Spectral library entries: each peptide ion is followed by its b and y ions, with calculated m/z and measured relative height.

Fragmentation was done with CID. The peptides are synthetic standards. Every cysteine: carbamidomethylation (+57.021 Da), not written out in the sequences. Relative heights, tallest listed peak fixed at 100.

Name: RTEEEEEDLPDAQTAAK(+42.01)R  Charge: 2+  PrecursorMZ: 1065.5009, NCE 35
(1018.40; 100) [b8]
(1112.61; 83) [y10]
(787.44; 73) [y7]
(1343.56; 49) [b11]
(999.52; 12) [y9]
(903.37; 10) [b7]
(1131.48; 10) [b9]
(774.33; 7) [b6]
(1227.63; 7) [y11]
(1228.53; 7) [b10]
(645.28; 6) [b5]
(1356.68; 6) [y12]
(516.24; 5) [b4]
(902.47; 4) [y8]
(1485.72; 4) [y13]
(387.20; 2) [b3]
(1414.60; 2) [b12]
(1542.66; 2) [b13]
(1614.76; 2) [y14]
(1743.80; 2) [y15]
(1955.88; 2) [b17]
(588.35; 1) [y5]
(743.36; 1) [y13++]
(1714.74; 1) [b15]
(1785.78; 1) [b16]

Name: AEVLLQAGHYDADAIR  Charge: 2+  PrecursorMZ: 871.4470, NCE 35
(1017.47; 100) [y9]
(1088.51; 82) [y10]
(1216.57; 41) [y11]
(823.39; 36) [y7]
(960.45; 36) [y8]
(545.30; 33) [y5]
(359.24; 27) [y3]
(665.33; 25) [y12++]
(1383.65; 24) [b13]
(1197.59; 22) [b11]
(1329.65; 21) [y12]
(660.33; 19) [y6]
(771.41; 15) [y14++]
(919.50; 15) [b9]
(721.87; 14) [y13++]
(413.24; 12) [b4]
(300.16; 11) [b3]
(1082.56; 11) [b10]
(725.42; 10) [b7]
(526.32; 9) [b5]
(654.38; 7) [b6]
(1567.78; 7) [b15]
(474.27; 4) [y4]
(782.44; 4) [b8]
(1268.63; 4) [b12]
(1442.74; 4) [y13]
(480.73; 3) [y8++]
(541.79; 3) [b10++]
(608.79; 3) [y11++]
(835.93; 3) [y15++]
(1454.69; 3) [b14]
(509.24; 2) [y9++]
(544.76; 2) [y10++]
(727.85; 2) [b14++]
(288.20; 1) [y2]
(692.33; 1) [b13++]

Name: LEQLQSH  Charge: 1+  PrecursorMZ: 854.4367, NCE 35
(612.34; 100) [b5]
(371.19; 93) [b3]
(484.28; 81) [b4]
(699.37; 77) [b6]
(243.13; 10) [b2]
(741.35; 4) [y6]

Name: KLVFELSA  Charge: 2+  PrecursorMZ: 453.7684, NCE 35
(730.45; 100) [b6]
(409.24; 71) [b7++]
(817.48; 59) [b7]
(341.25; 48) [b3]
(566.28; 45) [y5]
(617.37; 45) [b5]
(177.09; 40) [y2]
(290.17; 34) [y3]
(488.32; 25) [b4]
(419.21; 22) [y4]
(665.35; 8) [y6]
(242.19; 5) [b2]
(365.73; 4) [b6++]

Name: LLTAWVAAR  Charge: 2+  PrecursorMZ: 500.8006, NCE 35
(774.43; 100) [y7]
(602.34; 43) [y5]
(227.18; 26) [b2]
(416.26; 23) [y4]
(673.38; 16) [y6]
(317.19; 15) [y3]
(246.16; 13) [y2]
(755.45; 13) [b7]
(399.26; 12) [b4]
(387.72; 11) [y7++]
(585.34; 11) [b5]
(684.41; 10) [b6]
(328.22; 9) [b3]
(444.26; 5) [y8++]
(826.48; 4) [b8]
(175.12; 3) [y1]
(887.51; 2) [y8]
(301.67; 1) [y5++]

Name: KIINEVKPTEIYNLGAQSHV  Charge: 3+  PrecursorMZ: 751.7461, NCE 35
(598.29; 100) [y6]
(825.42; 79) [y8]
(1006.53; 77) [y18++]
(828.47; 76) [b14++]
(1063.07; 64) [y19++]
(697.42; 59) [b6]
(988.48; 53) [y9]
(711.38; 44) [y7]
(714.91; 40) [b12++]
(633.38; 26) [b11++]
(949.98; 26) [y17++]
(771.93; 18) [b13++]
(778.91; 16) [y14++]
(1000.05; 16) [b18++]
(856.98; 15) [b15++]
(541.27; 14) [y5]
(892.96; 14) [y16++]
(956.53; 14) [b17++]
(576.83; 12) [b10++]
(1101.57; 12) [y10]
(342.18; 9) [y3]
(1068.58; 9) [b19++]
(1428.71; 9) [y13]
(355.27; 8) [b3]
(255.15; 6) [y2]
(470.24; 6) [y4]
(615.81; 6) [y11++]
(666.33; 6) [y12++]
(413.26; 5) [b7++]
(469.31; 5) [b4]
(551.29; 5) [y10++]
(922.57; 5) [b8]
(1230.61; 5) [y11]
(1152.66; 4) [b10]
(242.19; 3) [b2]
(356.19; 3) [y7++]
(512.31; 3) [b9++]
(1023.62; 3) [b9]
(1265.75; 3) [b11]
(1331.66; 3) [y12]
(299.68; 2) [b5++]
(461.79; 2) [b8++]
(494.75; 2) [y9++]
(299.65; 1) [y6++]

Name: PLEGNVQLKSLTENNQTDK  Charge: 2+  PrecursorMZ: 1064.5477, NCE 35
(1149.54; 100) [y10]
(991.49; 61) [b18++]
(1277.63; 52) [y11]
(1390.72; 46) [y12]
(949.42; 44) [y8]
(894.96; 33) [y16++]
(959.48; 33) [y17++]
(979.56; 32) [b9]
(1409.76; 32) [b13]
(1179.67; 25) [b11]
(1518.78; 25) [y13]
(610.32; 23) [b6]
(719.33; 23) [y6]
(851.46; 22) [b8]
(848.37; 20) [y7]
(1016.02; 20) [y18++]
(1280.72; 18) [b12]
(738.38; 14) [b7]
(1523.81; 13) [b14]
(1765.91; 13) [b16]
(511.25; 9) [b5]
(883.46; 9) [b16++]
(605.29; 8) [y5]
(1617.84; 6) [y14]
(1637.85; 6) [b15]
(1788.91; 6) [y16]
(363.19; 5) [y3]
(819.43; 5) [b15++]
(340.19; 4) [b3]
(397.21; 4) [b4]
(491.25; 4) [y4]
(1731.89; 4) [y15]
(575.27; 3) [y10++]
(759.89; 3) [y13++]
(809.43; 3) [y14++]
(933.98; 3) [b17++]
(590.34; 1) [b11++]
(762.41; 1) [b14++]

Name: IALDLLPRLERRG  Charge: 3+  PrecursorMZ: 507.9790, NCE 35
(704.92; 100) [y12++]
(669.40; 82) [y11++]
(555.35; 34) [y9++]
(612.86; 32) [y10++]
(446.78; 30) [b8++]
(185.13; 11) [b2]
(442.26; 10) [y7++]
(498.81; 9) [y8++]
(413.24; 6) [b4]
(194.62; 5) [y3++]
(639.41; 5) [b6]
(388.24; 3) [y3]
(630.37; 2) [y5]
(1134.69; 2) [b10]
(232.14; 1) [y2]
(298.21; 1) [b3]
(393.74; 1) [y6++]
(526.32; 1) [b5]

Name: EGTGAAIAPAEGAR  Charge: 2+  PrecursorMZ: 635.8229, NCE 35
(671.34; 100) [b8]
(600.30; 71) [b7]
(784.43; 43) [y8]
(855.47; 30) [y9]
(487.21; 5) [b6]
(926.51; 4) [y10]
(416.18; 3) [b5]
(983.53; 3) [y11]
(303.18; 2) [y3]
(542.79; 1) [y12++]
(968.47; 1) [b11]